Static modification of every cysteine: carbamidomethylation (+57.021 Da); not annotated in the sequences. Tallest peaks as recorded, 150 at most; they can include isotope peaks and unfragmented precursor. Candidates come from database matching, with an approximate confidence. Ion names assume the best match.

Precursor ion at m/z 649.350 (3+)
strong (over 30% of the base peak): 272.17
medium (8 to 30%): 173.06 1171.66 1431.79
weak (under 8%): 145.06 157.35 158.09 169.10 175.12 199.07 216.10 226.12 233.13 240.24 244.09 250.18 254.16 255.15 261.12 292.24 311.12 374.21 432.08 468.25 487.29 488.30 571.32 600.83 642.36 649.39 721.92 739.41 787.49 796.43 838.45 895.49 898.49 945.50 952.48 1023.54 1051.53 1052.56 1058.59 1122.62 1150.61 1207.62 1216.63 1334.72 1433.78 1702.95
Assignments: -
Best match: no peptide assigned
Observed mass: 1945.028 Da

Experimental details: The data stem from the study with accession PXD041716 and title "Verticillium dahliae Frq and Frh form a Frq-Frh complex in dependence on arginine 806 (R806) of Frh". In terms of species, the sample is from Verticillium dahliae JR2. Sample details: strain: JR2; material: mycelium; medium: simulated xylem medium; time: 2 days; extract: GFP pull-down eluate. Proteolysis: trypsin. Spectra from Q Exactive HF. The software merged each recognised isotope cluster into one peak at charge 1.